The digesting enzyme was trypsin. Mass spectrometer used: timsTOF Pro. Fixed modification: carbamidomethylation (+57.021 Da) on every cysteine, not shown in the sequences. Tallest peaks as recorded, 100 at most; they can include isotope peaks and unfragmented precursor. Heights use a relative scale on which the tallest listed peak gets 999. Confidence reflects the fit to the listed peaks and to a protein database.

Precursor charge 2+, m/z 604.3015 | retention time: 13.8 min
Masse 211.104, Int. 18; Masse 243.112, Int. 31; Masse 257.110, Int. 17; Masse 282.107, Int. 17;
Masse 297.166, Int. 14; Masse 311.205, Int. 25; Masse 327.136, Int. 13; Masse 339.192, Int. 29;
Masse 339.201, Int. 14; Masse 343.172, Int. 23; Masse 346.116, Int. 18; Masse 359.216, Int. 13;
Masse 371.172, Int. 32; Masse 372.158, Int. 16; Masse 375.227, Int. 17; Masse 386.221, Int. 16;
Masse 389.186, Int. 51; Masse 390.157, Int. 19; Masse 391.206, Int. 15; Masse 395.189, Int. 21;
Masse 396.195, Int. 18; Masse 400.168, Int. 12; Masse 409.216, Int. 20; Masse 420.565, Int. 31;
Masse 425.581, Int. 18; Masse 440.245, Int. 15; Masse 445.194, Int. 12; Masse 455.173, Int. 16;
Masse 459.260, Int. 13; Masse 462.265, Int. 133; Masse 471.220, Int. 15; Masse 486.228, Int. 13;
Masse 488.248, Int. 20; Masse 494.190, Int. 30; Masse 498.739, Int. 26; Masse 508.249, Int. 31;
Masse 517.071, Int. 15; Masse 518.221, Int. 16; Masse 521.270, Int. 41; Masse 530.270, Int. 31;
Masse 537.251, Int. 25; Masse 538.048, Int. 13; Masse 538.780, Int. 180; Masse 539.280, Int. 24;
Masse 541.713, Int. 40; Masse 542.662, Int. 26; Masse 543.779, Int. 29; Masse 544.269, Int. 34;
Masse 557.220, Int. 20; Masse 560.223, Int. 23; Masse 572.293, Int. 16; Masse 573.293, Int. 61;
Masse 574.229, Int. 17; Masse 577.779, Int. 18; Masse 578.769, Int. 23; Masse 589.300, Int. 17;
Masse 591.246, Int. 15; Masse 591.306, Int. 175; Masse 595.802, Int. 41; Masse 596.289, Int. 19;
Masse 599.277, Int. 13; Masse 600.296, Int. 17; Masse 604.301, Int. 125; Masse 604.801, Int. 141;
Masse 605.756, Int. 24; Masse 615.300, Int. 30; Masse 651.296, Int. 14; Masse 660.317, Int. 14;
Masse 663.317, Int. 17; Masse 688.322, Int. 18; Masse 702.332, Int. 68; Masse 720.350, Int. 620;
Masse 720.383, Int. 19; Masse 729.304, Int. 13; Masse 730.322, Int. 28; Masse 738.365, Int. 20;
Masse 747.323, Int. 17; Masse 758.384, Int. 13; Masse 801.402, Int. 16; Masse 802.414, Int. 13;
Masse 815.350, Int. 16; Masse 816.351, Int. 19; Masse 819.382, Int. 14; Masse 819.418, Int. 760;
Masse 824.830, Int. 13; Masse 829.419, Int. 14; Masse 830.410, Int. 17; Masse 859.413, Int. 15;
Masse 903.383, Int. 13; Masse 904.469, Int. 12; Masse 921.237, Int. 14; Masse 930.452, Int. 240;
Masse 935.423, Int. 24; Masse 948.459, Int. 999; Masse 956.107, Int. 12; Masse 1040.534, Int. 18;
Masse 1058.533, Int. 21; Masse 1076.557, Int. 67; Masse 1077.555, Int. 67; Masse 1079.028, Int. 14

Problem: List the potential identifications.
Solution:
* MKEVEESISR (very strong, 99%)

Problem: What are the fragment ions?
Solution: y8 = 948.459, y7 = 819.418, y6 = 720.350, y8-H2O = 930.452, y9^2+ = 538.780, y5 = 591.306, precursor^2+ M+1 = 604.801, y4 = 462.265, precursor^2+ = 604.301, y6-H2O = 702.332, y9 = 1076.557, y9 M+1 = 1077.555, y5-H2O = 573.293, b3 = 389.186, b3-H2O = 371.172, b2-NH3 = 243.112, y9-NH3^2+ = 530.270, y9^2+ M+1 = 539.280, b4 = 488.248, b3-NH3 = 372.158, y7-H2O = 801.402, b7-H2O = 815.350, b4-NH3 = 471.220, b6-NH3 = 729.304, internal-VEES = 445.194

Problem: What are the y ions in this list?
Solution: y4, y5, y6, y7, y8 and y9.

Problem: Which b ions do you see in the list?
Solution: b3 and b4.

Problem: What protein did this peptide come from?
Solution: Alpha-1-antitrypsin homolog (LOC113063022, A0A6P6LYM8, Carassius auratus), residues 293 to 302 (other genes whose proteins hold it: 1).

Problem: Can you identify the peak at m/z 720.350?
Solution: The peak at m/z 720.350 belongs to y6, i.e. the last 6 residues (EESISR), charge 1+.